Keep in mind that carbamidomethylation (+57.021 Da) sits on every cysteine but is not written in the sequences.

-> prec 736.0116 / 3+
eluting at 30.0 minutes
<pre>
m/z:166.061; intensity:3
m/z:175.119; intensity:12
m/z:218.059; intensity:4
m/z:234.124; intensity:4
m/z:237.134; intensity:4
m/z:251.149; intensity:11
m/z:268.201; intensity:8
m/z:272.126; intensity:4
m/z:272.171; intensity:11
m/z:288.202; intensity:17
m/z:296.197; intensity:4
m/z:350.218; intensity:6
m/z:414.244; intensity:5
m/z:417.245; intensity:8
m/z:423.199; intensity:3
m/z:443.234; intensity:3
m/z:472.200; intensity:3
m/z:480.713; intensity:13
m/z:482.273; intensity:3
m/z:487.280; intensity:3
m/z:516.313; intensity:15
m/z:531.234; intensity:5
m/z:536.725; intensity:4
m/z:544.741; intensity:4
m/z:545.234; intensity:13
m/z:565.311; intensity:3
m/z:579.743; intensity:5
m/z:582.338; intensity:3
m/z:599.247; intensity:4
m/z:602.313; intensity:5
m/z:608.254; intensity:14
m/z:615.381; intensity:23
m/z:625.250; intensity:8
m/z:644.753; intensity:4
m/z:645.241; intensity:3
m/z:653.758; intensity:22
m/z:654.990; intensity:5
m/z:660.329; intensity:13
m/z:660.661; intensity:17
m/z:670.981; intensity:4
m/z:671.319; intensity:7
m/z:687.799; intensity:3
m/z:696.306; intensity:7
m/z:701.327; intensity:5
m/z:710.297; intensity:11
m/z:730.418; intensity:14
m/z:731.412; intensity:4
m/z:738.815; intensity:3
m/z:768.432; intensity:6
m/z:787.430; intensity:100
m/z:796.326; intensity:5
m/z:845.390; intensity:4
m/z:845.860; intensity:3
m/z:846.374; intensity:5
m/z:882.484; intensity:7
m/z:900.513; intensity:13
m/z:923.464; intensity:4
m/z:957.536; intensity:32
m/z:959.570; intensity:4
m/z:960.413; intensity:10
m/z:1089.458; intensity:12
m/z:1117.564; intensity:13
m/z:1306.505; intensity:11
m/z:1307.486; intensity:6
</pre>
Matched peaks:
175.12,y1
218.06,internal-CG
237.13,internal-HV
251.15,b2
272.13,internal-GDV
288.20,y2
350.22,b3
417.25,y3
423.20,b7 2+
472.20,b8-NH3 2+
480.71,b8 2+
487.28,b4
516.31,y4
536.73,b9-NH3 2+
545.23,b9 2+
615.38,y5
625.25,b10 2+
644.75,b11-H2O 2+
645.24,b11-NH3 2+
653.76,b11 2+
710.30,b12 2+
738.82,b13 2+
787.43,y7
796.33,b14 2+
845.39,b7
845.86,b15 2+
900.51,y8
957.54,y9
960.41,b8
1089.46,b9
1117.56,y10
1306.51,b11
Possible peptides:
#1 LHVHDENN(deam)ECGIGDVVEIR [leaning]
#2 LHVHDEN(deam)NECGIGDVVEIR [doubtful]
Precursor neutral mass: 2205.013 Da

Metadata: The sample: method: data-dependent acquisition. Digested with trypsin. MS2 fragmentation method: HCD.